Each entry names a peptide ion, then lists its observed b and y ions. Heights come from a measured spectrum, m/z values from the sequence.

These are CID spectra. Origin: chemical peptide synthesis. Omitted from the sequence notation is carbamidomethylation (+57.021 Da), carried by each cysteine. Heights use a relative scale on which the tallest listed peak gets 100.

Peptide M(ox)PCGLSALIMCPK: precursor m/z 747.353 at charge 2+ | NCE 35
244.1656 <11> (y2)
245.0954 <10> (b2)
381.2061 <1> (y6^2+)
404.1962 <44> (y3)
405.1261 <14> (b3)
416.7246 <1> (y7^2+)
462.1476 <8> (b4)
516.7827 <1> (y9^2+)
535.2367 <58> (y4)
545.2934 <4> (y10^2+)
575.2316 <31> (b5)
625.3087 <42> (y11^2+)
648.3207 <57> (y5)
662.2637 <12> (b6)
673.8351 <19> (y12^2+)
733.3008 <12> (b7)
761.4048 <42> (y6)
832.4420 <47> (y7)
846.3848 <19> (b8)
919.4740 <100> (y8)
959.4689 <19> (b9)
1032.5580 <20> (y9)
1089.5795 <66> (y10)
1090.5094 <38> (b10)
1249.6101 <36> (y11)
1250.5400 <32> (b11)
1346.6630 <8> (y12)
1347.5928 <5> (b12)

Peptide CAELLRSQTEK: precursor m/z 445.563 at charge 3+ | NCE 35
147.1128 <5> (y1)
189.1052 <3> (y3^2+)
232.0750 <6> (b2)
253.1345 <1> (y4^2+)
276.1554 <3> (y2)
296.6505 <2> (y5^2+)
361.1176 <7> (b3)
372.1971 <8> (b6^2+)
374.7010 <15> (y6^2+)
377.2031 <6> (y3)
431.2431 <25> (y7^2+)
474.2017 <3> (b4)
487.7851 <30> (y8^2+)
505.2617 <2> (y4)
530.2662 <4> (b9^2+)
552.3064 <100> (y9^2+)
587.2858 <7> (b5)
587.8250 <37> (y10^2+)
592.2937 <4> (y5)
594.7875 <8> (b10^2+)
743.3868 <8> (b6)
748.3948 <1> (y6)
830.4189 <1> (b7)
861.4789 <1> (y7)
958.4775 <1> (b8)
1059.5251 <1> (b9)

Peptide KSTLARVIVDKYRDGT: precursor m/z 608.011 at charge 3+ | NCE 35
177.0870 <1> (y2)
215.6366 <1> (b4^2+)
216.1343 <1> (b2)
251.1552 <1> (b5^2+)
306.1428 <1> (y5^2+)
329.2057 <1> (b6^2+)
370.1903 <8> (y6^2+)
378.7400 <1> (b7^2+)
427.7038 <3> (y7^2+)
430.2660 <1> (b4)
435.2820 <3> (b8^2+)
448.2150 <2> (y4)
477.2380 <2> (y8^2+)
484.8162 <4> (b9^2+)
501.3031 <1> (b5)
533.7800 <7> (y9^2+)
542.3297 <12> (b10^2+)
583.3142 <2> (y10^2+)
611.2784 <2> (y5)
657.4042 <1> (b6)
661.3647 <1> (y11^2+)
687.9088 <2> (b12^2+)
696.8834 <6> (y12^2+)
739.3734 <17> (y6)
753.4254 <8> (y13^2+)
756.4727 <1> (b7)
803.9492 <36> (y14^2+)
823.4728 <1> (b14^2+)
847.4652 <100> (y15^2+)
851.9836 <8> (b15^2+)
854.4003 <7> (y7)
869.5567 <2> (b8)
953.4687 <4> (y8)
968.6251 <2> (b9)
1066.5527 <2> (y9)
1083.6521 <3> (b10)
1165.6212 <1> (y10)

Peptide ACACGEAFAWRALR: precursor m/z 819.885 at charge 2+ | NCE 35
232.0750 <6> (b2)
288.2030 <9> (y2)
303.1122 <19> (b3)
359.2401 <40> (y3)
460.2667 <4> (y7^2+)
463.1428 <8> (b4)
495.7852 <100> (y8^2+)
515.3412 <13> (y4)
520.1642 <10> (b5)
560.3065 <24> (y9^2+)
588.8173 <44> (y10^2+)
649.2068 <28> (b6)
668.8326 <24> (y11^2+)
676.2872 <13> (b12^2+)
701.4205 <22> (y5)
704.3511 <86> (y12^2+)
720.2440 <40> (b7)
732.8292 <10> (b13^2+)
772.4576 <27> (y6)
784.3665 <42> (y13^2+)
867.3124 <11> (b8)
919.5261 <20> (y7)
938.3495 <10> (b9)
990.5632 <74> (y8)
1119.6058 <5> (y9)
1124.4288 <8> (b10)
1176.6272 <11> (y10)
1280.5299 <41> (b11)
1336.6580 <4> (y11)
1351.5670 <14> (b12)
1407.6951 <3> (y12)
1464.6511 <98> (b13)